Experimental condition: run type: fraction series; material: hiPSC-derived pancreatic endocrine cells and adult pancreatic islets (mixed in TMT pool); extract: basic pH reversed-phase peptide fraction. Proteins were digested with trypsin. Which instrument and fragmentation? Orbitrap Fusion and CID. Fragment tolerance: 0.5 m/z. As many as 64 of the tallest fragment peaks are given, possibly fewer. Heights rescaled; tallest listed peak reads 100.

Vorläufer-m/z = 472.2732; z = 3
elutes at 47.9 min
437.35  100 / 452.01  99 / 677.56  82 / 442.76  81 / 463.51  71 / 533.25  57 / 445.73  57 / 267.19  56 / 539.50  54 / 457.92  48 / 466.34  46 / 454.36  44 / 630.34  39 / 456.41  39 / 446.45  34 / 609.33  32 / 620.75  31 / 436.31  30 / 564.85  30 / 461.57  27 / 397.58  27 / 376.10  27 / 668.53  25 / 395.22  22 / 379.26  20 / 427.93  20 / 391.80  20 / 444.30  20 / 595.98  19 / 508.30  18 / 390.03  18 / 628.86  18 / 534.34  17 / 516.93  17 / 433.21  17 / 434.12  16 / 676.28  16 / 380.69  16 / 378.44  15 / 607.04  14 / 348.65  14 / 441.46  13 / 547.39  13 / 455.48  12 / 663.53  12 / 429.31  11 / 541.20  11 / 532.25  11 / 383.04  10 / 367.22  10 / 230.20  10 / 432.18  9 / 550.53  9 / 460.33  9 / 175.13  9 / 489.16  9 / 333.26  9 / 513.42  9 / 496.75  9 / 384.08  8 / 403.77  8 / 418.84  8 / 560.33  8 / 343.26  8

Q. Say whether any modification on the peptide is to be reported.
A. Yes, a TMT 6/10/11-plex tag on the N-terminus.

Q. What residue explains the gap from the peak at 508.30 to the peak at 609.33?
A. A difference of 101.03 is observed; it matches threonine (T), residue mass 101.05.

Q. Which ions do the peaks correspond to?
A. 175.13 [y1], 395.22 [y3], 403.77 [b5^2], 454.36 [b6^2], 466.34 [p-H2O^3], 508.30 [y4], 539.50 [b8^2], 609.33 [y5], 620.75 [b9^2]

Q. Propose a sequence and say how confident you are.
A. (+229.16)-RSGYITIGYR, probability 0.90